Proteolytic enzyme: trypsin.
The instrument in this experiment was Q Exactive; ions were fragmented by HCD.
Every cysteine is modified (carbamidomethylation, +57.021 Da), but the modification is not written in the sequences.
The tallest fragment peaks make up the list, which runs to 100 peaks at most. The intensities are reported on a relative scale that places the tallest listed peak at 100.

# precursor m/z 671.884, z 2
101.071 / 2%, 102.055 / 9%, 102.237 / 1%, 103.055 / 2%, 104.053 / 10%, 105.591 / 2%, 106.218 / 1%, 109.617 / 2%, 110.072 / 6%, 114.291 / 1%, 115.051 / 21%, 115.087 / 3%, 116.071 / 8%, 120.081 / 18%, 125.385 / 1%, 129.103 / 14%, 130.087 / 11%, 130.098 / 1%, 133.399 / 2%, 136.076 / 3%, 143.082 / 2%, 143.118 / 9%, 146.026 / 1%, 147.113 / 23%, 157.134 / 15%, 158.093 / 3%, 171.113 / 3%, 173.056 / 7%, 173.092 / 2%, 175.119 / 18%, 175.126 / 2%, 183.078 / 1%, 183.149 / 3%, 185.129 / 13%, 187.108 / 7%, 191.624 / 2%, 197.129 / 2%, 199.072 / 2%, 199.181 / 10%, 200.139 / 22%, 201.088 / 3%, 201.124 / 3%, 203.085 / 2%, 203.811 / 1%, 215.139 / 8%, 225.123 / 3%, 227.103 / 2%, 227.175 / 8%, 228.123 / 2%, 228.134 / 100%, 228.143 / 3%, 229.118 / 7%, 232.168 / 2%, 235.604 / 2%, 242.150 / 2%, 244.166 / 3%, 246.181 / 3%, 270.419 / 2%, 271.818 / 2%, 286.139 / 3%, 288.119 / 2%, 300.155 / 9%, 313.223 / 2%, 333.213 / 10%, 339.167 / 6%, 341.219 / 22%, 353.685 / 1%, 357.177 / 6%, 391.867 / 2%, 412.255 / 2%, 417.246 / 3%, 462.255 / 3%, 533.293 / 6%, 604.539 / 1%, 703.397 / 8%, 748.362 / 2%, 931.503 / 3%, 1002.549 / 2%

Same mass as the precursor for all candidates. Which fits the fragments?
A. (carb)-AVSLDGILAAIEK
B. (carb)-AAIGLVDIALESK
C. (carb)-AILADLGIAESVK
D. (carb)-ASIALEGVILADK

(carb)-AILADLGIAESVK, candidate C.

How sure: 0.90
Labelled peaks:
  147.113 y1 +K
  246.181 y2 +V
  333.213 y3 +S
  462.255 y4 +E
  533.293 y5 +A
  703.397 y7 +GI
  931.503 y9 +DL
  1002.549 y10 +A
  115.051 b1 +(carb)-A
  228.134 b2 +I
  341.219 b3 +L
  412.255 b4 +A
  129.103 y1-18
  130.087 y1-17
  200.139 a2
  313.223 a3
  143.118 int. LG-28
  157.134 int. LA-28
  171.113 int. LG
  173.092 int. AE-28
  183.078 int. AE-18
  185.129 int. LA
  187.108 int. SV
  199.181 int. IL-28
  201.088 int. AE
  201.124 int. DL-28
  227.175 int. IL
  229.118 int. DL
  242.150 int. GIA
  286.139 int. DLG
  288.119 int. AES
  300.155 int. LAD
  357.177 int. ADLG
  102.055 imm. E